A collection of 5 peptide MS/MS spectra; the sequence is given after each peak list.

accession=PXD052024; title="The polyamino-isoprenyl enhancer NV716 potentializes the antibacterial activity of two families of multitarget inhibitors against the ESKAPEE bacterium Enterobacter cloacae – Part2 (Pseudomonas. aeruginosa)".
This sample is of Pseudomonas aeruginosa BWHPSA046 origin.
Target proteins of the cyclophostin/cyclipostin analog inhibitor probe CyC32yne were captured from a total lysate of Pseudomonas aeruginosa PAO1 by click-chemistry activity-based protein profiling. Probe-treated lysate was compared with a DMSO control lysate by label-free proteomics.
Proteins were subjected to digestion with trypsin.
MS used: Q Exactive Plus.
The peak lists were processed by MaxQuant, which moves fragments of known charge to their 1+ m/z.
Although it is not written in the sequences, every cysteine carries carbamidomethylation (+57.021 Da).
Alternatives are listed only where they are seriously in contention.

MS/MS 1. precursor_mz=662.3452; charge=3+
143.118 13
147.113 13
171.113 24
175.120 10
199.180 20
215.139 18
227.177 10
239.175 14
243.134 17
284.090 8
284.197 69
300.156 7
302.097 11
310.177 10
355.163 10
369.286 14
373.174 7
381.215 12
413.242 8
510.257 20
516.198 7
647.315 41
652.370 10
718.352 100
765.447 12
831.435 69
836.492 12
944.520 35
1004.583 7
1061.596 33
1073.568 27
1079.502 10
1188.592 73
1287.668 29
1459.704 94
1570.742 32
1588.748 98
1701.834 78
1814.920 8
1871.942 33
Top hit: LGLLEGDVDELIAHEAYK (confidence 99%)
Fragment assignments: {"a2": 143.12, "y1": 147.11, "b2": 171.11, "int LL-CO": 199.18, "int LE-CO": 215.14, "int LL": 227.18, "int LE": 243.13, "int EGD-H2O": 284.09, "b3": 284.20, "int LEG": 300.16, "int EGD": 302.10, "y2": 310.18, "y3": 381.22, "int GLLE": 413.24, "y4": 510.26, "y5": 647.32, "y6": 718.35, "y7": 831.44, "y8": 944.52, "y9": 1073.57, "y10": 1188.59, "y11": 1287.67, "y13": 1459.70, "y14-H2O": 1570.74, "y14": 1588.75, "y15": 1701.83, "y16": 1814.92, "y17": 1871.94}

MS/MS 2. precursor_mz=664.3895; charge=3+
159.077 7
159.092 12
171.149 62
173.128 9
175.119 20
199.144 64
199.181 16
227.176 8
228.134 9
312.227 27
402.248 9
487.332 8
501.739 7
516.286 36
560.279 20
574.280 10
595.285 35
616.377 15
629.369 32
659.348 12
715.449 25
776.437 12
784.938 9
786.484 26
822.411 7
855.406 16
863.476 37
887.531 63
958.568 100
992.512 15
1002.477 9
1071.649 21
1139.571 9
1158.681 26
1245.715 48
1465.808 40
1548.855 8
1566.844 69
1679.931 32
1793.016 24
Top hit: VVILTGYSSIATAVEAIKR (confidence 99%)
Fragment assignments: {"int TG": 159.08, "a2": 171.15, "y1": 175.12, "b2": 199.14, "int IL-CO": 199.18, "int IL": 227.18, "b3": 312.23, "y4": 487.33, "y5": 616.38, "y6": 715.45, "y7": 786.48, "y8": 887.53, "y9": 958.57, "y10": 1071.65, "y11": 1158.68, "y12": 1245.72, "y14": 1465.81, "y15": 1566.84, "y16": 1679.93, "y17": 1793.02}

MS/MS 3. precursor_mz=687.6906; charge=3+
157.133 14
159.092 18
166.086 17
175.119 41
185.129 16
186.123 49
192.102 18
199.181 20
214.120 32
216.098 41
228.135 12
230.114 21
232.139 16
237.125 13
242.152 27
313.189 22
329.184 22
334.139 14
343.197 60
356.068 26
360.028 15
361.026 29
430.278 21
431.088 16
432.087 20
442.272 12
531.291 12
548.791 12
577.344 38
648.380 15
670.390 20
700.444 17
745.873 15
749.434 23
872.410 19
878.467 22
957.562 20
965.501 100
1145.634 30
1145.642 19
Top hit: LQAIAEENNLSETAFVVGR (confidence 99%)
Fragment assignments: {"y1": 175.12, "y2": 232.14, "b2": 242.15, "b3": 313.19, "y4": 430.28, "y10-NH3^2": 531.29, "y5": 577.34, "y6": 648.38, "y7": 749.43, "y8": 878.47, "y9": 965.50}

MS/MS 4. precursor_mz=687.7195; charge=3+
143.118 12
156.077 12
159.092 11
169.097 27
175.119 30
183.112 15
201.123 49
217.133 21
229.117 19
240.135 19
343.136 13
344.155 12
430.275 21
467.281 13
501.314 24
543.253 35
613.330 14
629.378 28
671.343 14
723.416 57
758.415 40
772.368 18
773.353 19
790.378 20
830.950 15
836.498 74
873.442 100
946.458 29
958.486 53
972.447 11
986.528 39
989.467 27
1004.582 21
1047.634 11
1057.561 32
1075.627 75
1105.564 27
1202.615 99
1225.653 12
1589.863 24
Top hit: LNRPLELPAALDEQAALAR (confidence 99%)
Fragment assignments: {"int PA": 169.10, "y1": 175.12, "int LD-CO": 201.12, "int LD": 229.12, "int PAA": 240.14, "y4": 430.28, "b8^2": 467.28, "y5": 501.31, "y12^2": 613.33, "y6": 629.38, "b6": 723.42, "y7": 758.42, "y16-NH3^2": 830.95, "b7": 836.50, "y8": 873.44, "y9": 986.53, "b9": 1004.58, "a10": 1047.63, "y10": 1057.56, "b10": 1075.63, "y12": 1225.65}

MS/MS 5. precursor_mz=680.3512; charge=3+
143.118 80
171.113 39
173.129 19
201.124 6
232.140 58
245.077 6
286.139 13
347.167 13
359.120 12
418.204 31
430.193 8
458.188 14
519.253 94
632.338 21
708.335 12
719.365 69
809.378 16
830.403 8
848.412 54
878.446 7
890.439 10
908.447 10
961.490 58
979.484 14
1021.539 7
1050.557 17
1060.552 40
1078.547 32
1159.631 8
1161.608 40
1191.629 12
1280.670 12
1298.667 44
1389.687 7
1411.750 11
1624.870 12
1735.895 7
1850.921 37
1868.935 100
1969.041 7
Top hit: AVDENVLHTVIESLTADGR (confidence 99%)
Fragment assignments: {"a2": 143.12, "b2": 171.11, "int TV-CO": 173.13, "int TV": 201.12, "y2": 232.14, "int DE": 245.08, "b3": 286.14, "y3": 347.17, "int DEN": 359.12, "y4": 418.20, "int VDEN": 458.19, "y5": 519.25, "y6": 632.34, "y7": 719.37, "y8-H2O": 830.40, "y8": 848.41, "b8": 878.45, "y9": 961.49, "b9": 979.48, "a10": 1050.56, "y10": 1060.55, "b10": 1078.55, "y11": 1161.61, "b11": 1191.63, "y12-H2O": 1280.67, "y12": 1298.67, "b13-H2O": 1389.69, "y13": 1411.75, "y15": 1624.87, "y16-H2O": 1735.90, "y17-H2O": 1850.92, "y17": 1868.94}